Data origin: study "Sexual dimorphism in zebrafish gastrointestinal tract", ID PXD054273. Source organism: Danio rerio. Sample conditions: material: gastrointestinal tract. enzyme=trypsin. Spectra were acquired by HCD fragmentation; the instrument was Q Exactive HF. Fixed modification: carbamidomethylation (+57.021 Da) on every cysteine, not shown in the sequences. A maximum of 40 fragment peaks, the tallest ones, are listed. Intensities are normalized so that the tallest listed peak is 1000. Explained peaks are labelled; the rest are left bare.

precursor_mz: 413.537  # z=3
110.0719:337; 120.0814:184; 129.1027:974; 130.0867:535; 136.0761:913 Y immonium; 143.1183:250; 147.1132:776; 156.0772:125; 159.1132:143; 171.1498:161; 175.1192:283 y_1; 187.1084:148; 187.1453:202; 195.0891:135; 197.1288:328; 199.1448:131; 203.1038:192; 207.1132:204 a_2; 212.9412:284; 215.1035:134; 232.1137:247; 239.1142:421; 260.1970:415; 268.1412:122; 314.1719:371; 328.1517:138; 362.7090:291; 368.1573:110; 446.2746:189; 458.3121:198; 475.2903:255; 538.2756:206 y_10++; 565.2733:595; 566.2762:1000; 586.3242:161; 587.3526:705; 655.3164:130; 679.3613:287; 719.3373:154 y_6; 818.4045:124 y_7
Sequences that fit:
1. YASVVDKDGER (strong)
Formula: C52H83N15O20
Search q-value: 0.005
Species: Danio rerio
Order not fixed by the main ion series: A2-V4, D6-E10